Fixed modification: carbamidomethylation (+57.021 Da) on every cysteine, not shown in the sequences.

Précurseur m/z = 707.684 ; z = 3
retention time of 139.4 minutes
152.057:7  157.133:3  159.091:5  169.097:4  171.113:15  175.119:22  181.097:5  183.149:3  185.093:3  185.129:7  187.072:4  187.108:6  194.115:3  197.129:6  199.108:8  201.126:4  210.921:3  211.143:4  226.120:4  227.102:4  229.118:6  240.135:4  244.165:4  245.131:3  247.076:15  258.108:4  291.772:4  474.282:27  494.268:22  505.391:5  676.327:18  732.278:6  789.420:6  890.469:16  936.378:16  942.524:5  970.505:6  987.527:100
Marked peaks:
* 175.119 = y(1) +R
* 474.282 = y(3) +WL
* 789.420 = y(6) +LSD
* 890.469 = y(7) +T
* 987.527 = y(8) +P
* 494.268 = y(8)²⁺
* 247.076 = b(2) +MD
* 936.378 = b(9)
* 970.505 = y(8)-NH3
* 171.113 = int(PT-CO)
* 181.097 = int(PT-H2O)
* 187.072 = int(EG)
* 197.129 = int(VP)
* 199.108 = int(PT)
* 201.126 = int(LS)
* 229.118 = int(VE)
* 258.108 = int(EGA)
* 159.091 = immonium W
Best match: MDVEGAEFGVVPTLSDWLR 90%
Modified residues: none | Chemical formula: C95H145N23O30S | Matched intensity: 74% | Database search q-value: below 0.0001 | Protein: Methyltransferase, FkbM family (SPO2341, Q5LQZ1) | Residues: 169-187 | Protein's organism: Ruegeria pomeroyi | Observed mass: 2120.030 Da | Stretches of unproven order: M1-D2, V3-G9, L14-D16, W17-L18

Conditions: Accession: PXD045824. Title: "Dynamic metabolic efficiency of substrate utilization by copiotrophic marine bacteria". The study covers Alteromonas macleodii and Ruegeria pomeroyi DSS-3. Protein cleavage by trypsin. MS instrument: Orbitrap Fusion.